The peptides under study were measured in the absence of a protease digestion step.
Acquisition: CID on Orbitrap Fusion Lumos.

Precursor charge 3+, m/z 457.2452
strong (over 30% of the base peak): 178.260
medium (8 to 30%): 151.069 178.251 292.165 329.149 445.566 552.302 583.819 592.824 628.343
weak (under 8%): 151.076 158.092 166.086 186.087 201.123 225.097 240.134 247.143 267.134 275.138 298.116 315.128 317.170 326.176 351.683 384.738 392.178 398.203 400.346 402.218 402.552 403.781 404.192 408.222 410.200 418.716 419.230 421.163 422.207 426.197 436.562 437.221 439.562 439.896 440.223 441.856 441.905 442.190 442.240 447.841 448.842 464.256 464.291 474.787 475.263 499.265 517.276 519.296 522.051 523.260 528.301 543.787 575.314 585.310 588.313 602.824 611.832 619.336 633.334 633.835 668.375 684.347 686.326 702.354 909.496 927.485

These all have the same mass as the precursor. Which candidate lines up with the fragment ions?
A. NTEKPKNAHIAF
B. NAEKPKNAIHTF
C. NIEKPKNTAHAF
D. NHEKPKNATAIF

NAEKPKNAIHTF, labeled B. The matched b and y ions number 4 for A, 16 for B, 3 for C and 3 for D.

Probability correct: 0.99
Explained peaks: 166.086 is y1 +F, 267.134 is y2 +T, 404.192 is y3 +H, 517.276 is y4 +I, 588.313 is y5 +A, 702.354 is y6 +N, 351.683 is y6++, 464.256 is y8++ +PK, 528.301 is y9++ +K, 592.824 is y10++ +E, 628.343 is y11++ +A, 419.230 is y11+++, 186.087 is b2 +NA, 315.128 is b3 +E, 668.375 is b6 +KPK, 552.302 is b10++, 602.824 is b11++ +T, 499.265 is y4-H2O, 684.347 is y6-H2O, 909.496 is y8-H2O, 519.296 is y9-H2O++, 583.819 is y10-H2O++, 619.336 is y11-H2O++, 426.197 is b4-NH3, 326.176 is b6-NH3++, 418.716 is b8-NH3++, 475.263 is b9-NH3++, 543.787 is b10-NH3++, 158.092 is a2